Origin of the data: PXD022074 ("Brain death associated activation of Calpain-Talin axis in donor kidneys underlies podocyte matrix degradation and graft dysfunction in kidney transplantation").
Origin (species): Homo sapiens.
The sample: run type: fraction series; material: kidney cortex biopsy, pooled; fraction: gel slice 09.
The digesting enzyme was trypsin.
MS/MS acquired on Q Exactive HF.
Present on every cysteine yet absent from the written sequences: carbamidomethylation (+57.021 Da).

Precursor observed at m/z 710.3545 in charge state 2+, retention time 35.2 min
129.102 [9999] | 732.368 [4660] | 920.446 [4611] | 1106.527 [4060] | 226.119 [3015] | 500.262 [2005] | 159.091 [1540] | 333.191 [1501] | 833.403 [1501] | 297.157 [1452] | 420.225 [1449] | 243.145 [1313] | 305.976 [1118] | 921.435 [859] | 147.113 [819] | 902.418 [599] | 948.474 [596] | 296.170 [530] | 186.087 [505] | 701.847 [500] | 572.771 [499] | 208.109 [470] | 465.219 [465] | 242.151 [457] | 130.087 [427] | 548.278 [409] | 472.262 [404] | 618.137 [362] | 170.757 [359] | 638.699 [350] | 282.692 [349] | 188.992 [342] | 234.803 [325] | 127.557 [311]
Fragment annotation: y1 +K = 147.11 | y2 +W = 333.19 | y3 +S = 420.23 | y5 +GA = 548.28 | y7 +PS = 732.37 | y8 +T = 833.40 | y9 +S = 920.45 | y10 +W = 1106.53 | b2 +AN = 186.09 | b4 +KW = 500.26 | y1-H2O = 129.10 | y1-NH3 = 130.09 | b3-H2O = 296.17 | b3-NH3 = 297.16 | precursor-NH3^2 = 701.85 | internal NK = 243.15 | Imm-W = 159.09
Ranked matches: {"ANKWSTPSGASWK": "99%"}
PTMs: none; Monoisotopic mass: 1418.6943 Da; Explained intensity: 77%; Protein: Peroxisomal bifunctional enzyme (EHHADH, Q08426); Residues: 278-290; Taxon: Homo sapiens; Observed mass: 1418.694 Da; Order not shown by the fragments: A1-N2, P7-S8, G9-A10